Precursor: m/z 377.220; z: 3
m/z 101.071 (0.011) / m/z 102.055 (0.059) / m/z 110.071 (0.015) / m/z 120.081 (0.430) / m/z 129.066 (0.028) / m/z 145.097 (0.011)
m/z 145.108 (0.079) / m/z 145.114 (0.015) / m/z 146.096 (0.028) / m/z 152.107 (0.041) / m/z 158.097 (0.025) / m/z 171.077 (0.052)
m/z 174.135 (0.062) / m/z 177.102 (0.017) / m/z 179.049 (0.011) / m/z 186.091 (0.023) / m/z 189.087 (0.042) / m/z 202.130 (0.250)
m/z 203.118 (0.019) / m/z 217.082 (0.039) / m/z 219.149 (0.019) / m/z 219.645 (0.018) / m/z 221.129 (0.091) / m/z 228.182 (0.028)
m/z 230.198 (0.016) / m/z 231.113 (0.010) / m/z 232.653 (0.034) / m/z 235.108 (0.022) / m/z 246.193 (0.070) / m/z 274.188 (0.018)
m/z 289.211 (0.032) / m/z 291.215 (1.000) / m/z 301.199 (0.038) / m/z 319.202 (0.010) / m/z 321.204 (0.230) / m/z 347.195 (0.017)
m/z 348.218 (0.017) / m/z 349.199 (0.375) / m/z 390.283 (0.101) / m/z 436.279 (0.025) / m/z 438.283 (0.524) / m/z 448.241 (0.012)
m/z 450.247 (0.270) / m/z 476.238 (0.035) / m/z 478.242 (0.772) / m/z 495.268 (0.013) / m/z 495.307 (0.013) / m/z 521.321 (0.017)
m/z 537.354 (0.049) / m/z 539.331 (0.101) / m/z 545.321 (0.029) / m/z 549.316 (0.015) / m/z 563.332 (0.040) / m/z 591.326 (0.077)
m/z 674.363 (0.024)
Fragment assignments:
291.215 y1 +K[iTRAQ4plex]
438.283 y2 +F
219.645 y2²⁺
539.331 y3 +T
202.130 b1 +[iTRAQ4plex]-G
349.199 b2 +F
478.242 b3 +E
591.326 b4 +L
274.188 y1-NH3
521.321 y3-H2O
674.363 b5-H2O
174.135 a1
321.204 a2
450.247 a3
563.332 a4
102.055 imm. E
120.081 imm. F
145.108 whole tag
First choice: [iTRAQ4plex]-GFELTFK[iTRAQ4plex] (near certain)
Mods: an iTRAQ 4-plex tag on the N-terminus and an iTRAQ 4-plex tag on K7; Monoisotopic mass: 1128.6423 Da; Intensity explained: 80%; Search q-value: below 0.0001; Residues whose order the peaks leave open: none

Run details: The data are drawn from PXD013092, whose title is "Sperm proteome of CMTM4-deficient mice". The analysed material came from Mus musculus. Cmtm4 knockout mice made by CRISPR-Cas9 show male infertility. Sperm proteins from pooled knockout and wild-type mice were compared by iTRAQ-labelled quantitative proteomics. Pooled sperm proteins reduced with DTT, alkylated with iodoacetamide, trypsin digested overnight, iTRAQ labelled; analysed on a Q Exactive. Conditions of this sample: material: sperm; itraq mix: Cmtm4 knockout and wild type. Enzyme: trypsin. Acquisition instrument: Q Exactive.